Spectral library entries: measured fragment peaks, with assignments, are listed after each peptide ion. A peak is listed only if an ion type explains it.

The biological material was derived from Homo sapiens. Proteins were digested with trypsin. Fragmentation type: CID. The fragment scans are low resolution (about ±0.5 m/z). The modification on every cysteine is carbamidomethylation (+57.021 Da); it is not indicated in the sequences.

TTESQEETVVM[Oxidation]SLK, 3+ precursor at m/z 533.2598
203.26:0.04 <b2+>,
347.19:0.13 <y6++ or y3+>,
397.57:0.09 <y7++>,
494.47:1.00 <y4+>,
495.43:0.08 <y4+ isotope>,
503.46:0.36 <b9++>,
593.47:0.66 <y5+>,
594.45:0.17 <y5+ isotope>,
676.51:0.04 <b6+>,
689.71:0.38 <y12-H2O++>,
692.57:0.13 <y6+>,
693.56:0.05 <y6+ isotope>,
698.62:0.10 <y12++>,
717.65:0.14 <b13-H2O++>,
793.63:0.09 <y7+>,
794.70:0.04 <y7+ isotope>,
805.45:0.05 <b7+>,
888.54:0.10 <b8-H2O+>,
889.59:0.03 <b8-H2O+ isotope>,
906.55:0.09 <b8+>,
907.55:0.04 <b8+ isotope>,
1005.69:0.04 <b9+>
Reliability: 0.99